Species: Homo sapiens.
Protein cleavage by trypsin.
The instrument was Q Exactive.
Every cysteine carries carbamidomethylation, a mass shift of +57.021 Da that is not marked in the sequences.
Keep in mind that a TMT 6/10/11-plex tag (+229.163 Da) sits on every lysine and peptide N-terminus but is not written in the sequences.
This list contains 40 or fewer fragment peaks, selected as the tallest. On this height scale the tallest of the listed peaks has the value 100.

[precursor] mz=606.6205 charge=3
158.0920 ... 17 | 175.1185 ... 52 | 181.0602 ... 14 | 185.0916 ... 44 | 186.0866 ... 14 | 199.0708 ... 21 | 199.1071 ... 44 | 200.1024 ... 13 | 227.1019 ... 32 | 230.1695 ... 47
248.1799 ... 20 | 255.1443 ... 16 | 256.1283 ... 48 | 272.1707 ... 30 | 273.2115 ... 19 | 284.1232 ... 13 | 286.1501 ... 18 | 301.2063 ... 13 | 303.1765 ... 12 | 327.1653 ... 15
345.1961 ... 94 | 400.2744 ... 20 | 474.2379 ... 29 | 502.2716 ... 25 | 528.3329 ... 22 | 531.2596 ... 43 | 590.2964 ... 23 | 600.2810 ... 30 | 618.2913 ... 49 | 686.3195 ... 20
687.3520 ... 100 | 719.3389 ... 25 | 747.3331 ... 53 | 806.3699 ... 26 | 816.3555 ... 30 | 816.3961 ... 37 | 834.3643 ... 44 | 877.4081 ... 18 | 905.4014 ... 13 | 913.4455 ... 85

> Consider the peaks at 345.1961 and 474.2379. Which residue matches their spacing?
The spacing of 129.0418 matches glutamate (E), whose residue mass is 129.0426.

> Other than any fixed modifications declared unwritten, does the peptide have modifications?
Yes, the peptide has deamidation on N1.

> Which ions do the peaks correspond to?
{"175.1185": "y1 +R", "303.1765": "y2 +Q", "502.2716": "y4 +AQ", "687.3520": "y6 +GQ", "816.3961": "y7 +E", "913.4455": "y8 +P", "345.1961": "b1 +N[+0.9840]", "474.2379": "b2 +E", "531.2596": "b3 +G", "618.2913": "b4 +S", "747.3331": "b5 +E", "834.3643": "b6 +S", "905.4014": "b7 +A", "158.0920": "y1-NH3", "286.1501": "y2-NH3", "600.2810": "b4-H2O", "816.3555": "b6-H2O", "590.2964": "a4", "719.3389": "a5", "806.3699": "a6", "877.4081": "a7", "186.0866": "internal-GQ", "199.1071": "internal-PE-CO", "200.1024": "internal-QA", "227.1019": "internal-PE", "256.1283": "internal-SAP", "284.1232": "internal-PEG", "230.1695": "intact tag"}

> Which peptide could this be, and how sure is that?
N[+0.9840]EGSESAPEGQAQQR
How sure: 99%

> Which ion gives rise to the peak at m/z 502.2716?
At m/z 502.2716: y4, corresponding to the last 4 residues (AQQR), charge 1+.

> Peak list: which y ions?
y1, y2, y4, y6, y7 and y8.

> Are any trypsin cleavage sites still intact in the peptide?
Missed sites: 0.